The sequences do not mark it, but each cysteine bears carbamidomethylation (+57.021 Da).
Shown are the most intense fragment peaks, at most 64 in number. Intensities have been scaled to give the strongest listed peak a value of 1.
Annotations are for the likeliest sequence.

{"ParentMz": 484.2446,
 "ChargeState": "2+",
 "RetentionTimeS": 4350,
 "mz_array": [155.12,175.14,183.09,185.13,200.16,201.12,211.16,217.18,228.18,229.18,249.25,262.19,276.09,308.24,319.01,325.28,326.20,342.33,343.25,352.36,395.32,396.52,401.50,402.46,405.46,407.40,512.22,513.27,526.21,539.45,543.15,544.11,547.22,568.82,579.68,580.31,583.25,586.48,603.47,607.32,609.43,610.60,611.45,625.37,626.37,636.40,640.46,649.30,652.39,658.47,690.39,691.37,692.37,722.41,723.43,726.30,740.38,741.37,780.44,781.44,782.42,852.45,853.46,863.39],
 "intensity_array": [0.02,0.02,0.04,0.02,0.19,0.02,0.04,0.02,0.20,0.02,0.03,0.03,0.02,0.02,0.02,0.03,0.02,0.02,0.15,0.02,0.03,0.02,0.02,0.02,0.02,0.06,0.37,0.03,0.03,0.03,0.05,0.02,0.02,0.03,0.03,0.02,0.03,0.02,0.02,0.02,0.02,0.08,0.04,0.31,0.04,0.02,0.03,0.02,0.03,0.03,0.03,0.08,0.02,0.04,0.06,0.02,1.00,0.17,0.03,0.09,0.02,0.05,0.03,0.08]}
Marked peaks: 175.14 is y1 | 200.16 is a2 | 211.16 is b2-NH3 | 228.18 is b2 | 262.19 is y2 | 343.25 is b3 | 512.22 is y4 | 513.27 is y4 isotope | 526.21 is b5-NH3 | 607.32 is y5-H2O | 625.37 is y5 | 626.37 is y5 isotope | 722.41 is y6-H2O | 723.43 is y6-NH3 | 740.38 is y6 | 741.37 is y6 isotope
Assignment: NLDLSYSR - 99%
PTMs: none
Calculated mass: 966.4771 Da
Precursor error: -2.5 ppm
Bond coverage: 5 of 7
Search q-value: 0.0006
From protein: GHMP kinase N-terminal domain-containing protein (B9G79_10740, A0A1Z3N977)
Species: Bdellovibrio bacteriovorus
Measured neutral mass: 966.475 Da
Order not fixed by the main ion series: N1-L2, S5-Y6

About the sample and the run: Experimental condition: organism: Bdellovibrio bacteriovorus; material: cells; extract: sucrose gradient top fraction (soluble cytosolic proteins); method: LTQ Orbitrap Velos, CID, 120 min stepped gradient. The proteins underwent trypsin digestion. The peptide ions were fragmented by CID. Expect fragment mass errors of up to 0.5 m/z.